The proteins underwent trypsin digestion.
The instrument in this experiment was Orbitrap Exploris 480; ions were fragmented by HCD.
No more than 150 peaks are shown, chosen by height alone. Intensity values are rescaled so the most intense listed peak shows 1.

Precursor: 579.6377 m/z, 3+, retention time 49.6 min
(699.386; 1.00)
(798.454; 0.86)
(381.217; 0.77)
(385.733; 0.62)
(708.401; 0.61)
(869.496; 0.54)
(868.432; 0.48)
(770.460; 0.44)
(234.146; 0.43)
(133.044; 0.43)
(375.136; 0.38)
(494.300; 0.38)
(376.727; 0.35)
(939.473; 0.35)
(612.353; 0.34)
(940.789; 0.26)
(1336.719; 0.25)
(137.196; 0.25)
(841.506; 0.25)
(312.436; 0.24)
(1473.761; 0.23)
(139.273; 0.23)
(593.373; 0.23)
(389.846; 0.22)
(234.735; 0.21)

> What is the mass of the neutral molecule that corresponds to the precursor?
(m/z − 1.00728) × 3 = 1735.891 Da.

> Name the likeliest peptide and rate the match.
LNRLDSVAC(+57.02)DVLFSK, 99%

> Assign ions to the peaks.
y2 +SK = 234.146; y3 +F = 381.217; y4 +L = 494.300; y5 +V = 593.373; y6 +D = 708.401; y7 +C(+57.02) = 868.432; y8 +A = 939.473; b5 = 612.353; b6 +S = 699.386; b7 +V = 798.454; b8 +A = 869.496; a7 = 770.460; internal C(+57.02)DV = 375.136; immonium C(cam) = 133.044

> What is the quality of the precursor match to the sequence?
With a calculated m/z of 579.6382, the error comes to -0.8 ppm.

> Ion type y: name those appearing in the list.
y2, y3, y4, y5, y6, y7 and y8.

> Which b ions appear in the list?
b5, b6, b7 and b8.